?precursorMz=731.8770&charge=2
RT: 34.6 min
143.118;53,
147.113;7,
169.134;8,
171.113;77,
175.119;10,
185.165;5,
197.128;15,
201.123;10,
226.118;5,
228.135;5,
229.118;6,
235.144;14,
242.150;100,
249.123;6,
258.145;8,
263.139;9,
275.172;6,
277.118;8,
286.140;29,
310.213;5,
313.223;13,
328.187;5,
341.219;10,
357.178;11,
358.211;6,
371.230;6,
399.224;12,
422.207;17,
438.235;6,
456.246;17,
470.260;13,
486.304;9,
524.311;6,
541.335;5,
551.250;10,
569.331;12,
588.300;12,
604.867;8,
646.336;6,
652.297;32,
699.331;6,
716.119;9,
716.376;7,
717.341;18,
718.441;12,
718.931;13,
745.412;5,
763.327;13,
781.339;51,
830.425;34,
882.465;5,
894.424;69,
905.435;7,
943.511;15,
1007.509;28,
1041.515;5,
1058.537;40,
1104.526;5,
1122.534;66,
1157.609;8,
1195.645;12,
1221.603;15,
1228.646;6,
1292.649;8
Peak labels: y1 +K 147.11, y2 +Q 275.17, y3 +M(+15.99) 422.21, y4 +E 551.25, y5 +T 652.30, y6 +E 781.34, y7 +I 894.42, y8 +I 1007.51, y9 +D 1122.53, y10 +V 1221.60, y11 +A 1292.65, b2 +GL 171.11, b3 +A 242.15, b4 +V 341.22, b5 +D 456.25, b6 +I 569.33, y2-NH3 258.15, y3-CH4SO 358.21, y5-CH4SO 588.30, y6-CH4SO 717.34, y6-H2O 763.33, y7-CH4SO 830.43, y8-CH4SO 943.51, y9-CH4SO 1058.54, y9-H2O 1104.53, y10-CH4SO 1157.61, y11-CH4SO 1228.65, b5-H2O 438.24, a2 143.12, a4 313.22, a6 541.34, DI-CO internal 201.12, DI internal 229.12, AVD internal 286.14, VDI internal 328.19, LAVD internal 399.22
Best match: GLAVDIIETEM(+15.99)QK (99%)
Mods: oxidation on M11
Calculated mass: 1461.7385 Da
Error: +0.6 ppm
Matched intensity: 78%
Cleavages seen: 11 of 12
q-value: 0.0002
Order not fixed by the main ion series: G1-L2

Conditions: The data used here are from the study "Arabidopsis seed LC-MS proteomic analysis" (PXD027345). Sampled organism(s): Arabidopsis thaliana. Peptides were produced with trypsin as the protease. Instrument and fragmentation method: Q Exactive HF, HCD.